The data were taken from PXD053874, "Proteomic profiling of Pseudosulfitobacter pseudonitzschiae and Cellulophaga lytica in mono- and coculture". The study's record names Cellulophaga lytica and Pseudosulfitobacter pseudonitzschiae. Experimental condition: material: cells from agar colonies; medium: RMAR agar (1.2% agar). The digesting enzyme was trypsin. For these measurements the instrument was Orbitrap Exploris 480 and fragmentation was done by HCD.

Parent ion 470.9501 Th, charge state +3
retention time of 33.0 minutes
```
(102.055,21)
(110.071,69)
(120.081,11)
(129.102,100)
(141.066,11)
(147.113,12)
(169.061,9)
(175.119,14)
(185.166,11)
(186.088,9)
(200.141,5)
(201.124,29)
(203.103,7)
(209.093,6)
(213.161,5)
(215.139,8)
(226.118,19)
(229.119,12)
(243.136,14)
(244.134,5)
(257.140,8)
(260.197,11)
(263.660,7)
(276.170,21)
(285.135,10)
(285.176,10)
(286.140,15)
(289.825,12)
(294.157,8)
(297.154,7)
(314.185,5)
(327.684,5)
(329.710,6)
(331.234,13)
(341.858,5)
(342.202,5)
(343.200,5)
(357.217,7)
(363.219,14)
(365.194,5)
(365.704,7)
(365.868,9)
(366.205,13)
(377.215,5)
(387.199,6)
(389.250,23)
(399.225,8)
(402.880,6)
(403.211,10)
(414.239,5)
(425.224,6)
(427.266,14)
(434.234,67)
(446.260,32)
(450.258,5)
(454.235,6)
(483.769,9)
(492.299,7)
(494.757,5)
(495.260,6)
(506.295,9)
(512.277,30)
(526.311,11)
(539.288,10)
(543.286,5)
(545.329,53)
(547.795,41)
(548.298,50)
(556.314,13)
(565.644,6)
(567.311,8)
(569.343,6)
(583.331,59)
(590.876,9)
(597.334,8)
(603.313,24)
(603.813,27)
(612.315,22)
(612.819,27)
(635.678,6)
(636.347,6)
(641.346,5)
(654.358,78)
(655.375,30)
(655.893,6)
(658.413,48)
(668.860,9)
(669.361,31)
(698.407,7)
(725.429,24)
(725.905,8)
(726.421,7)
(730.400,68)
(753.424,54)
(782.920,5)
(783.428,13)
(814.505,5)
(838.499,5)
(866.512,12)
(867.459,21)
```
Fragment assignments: 147.113 [y1], 260.197 [y2], 331.234 [y3], 446.260 [y4], 545.329 [y5], 658.413 [y6], 329.710 [y6^2], 814.505 [y8], 590.876 [y11^2], 387.199 [b3], 597.334 [b5], 654.358 [b6], 327.684 [b6^2], 753.424 [b7], 377.215 [b7^2], 866.512 [b8], 129.102 [y1-18], 636.347 [b6-18], 203.103 [a2], 569.343 [a5], 725.429 [a7], 286.140 [int VDA], 399.225 [int LVDA], 102.055 [imm(E)]
ID: TERPIGVLVDALK
Conf.: near certain, 99%
Close rivals: -
Modifications: none; Calculated mass: 1409.8242 Da; Share of listed intensity explained: 33%; Backbone bonds with an ion: 10 of 12; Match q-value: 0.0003; Organism: Cellulophaga lytica; Observed mass: 1409.828 Da; Specificity: one end was not made by the enzyme; Order taken from the database: T1-E2, P4-I5